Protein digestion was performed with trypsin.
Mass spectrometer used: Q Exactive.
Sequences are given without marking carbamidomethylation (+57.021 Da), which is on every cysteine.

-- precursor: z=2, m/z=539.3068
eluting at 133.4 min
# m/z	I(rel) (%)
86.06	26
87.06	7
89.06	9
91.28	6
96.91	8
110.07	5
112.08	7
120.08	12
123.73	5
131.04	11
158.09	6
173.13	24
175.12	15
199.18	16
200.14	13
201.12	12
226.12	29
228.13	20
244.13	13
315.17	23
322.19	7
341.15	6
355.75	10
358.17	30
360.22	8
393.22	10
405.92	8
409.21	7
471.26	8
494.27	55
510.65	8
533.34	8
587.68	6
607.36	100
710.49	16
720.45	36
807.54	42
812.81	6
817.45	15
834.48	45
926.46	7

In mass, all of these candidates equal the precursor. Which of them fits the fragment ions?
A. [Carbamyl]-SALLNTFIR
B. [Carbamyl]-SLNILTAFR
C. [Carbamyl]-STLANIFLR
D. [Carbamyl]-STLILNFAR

Which one? B, [Carbamyl]-SLNILTAFR.

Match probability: 85%
What each peak is:
mz,ion
175.12,y(1)
322.19,y(2)
393.22,y(3)
494.27,y(4)
607.36,y(5)
720.45,y(6)
834.48,y(7)
131.04,b(1)
244.13,b(2)
358.17,b(3)
471.26,b(4)
158.09,y(1)-NH3
817.45,y(7)-NH3
226.12,b(2)-H2O
341.15,b(3)-NH3
200.14,int LN-CO
228.13,int LN
87.06,immonium N
120.08,immonium F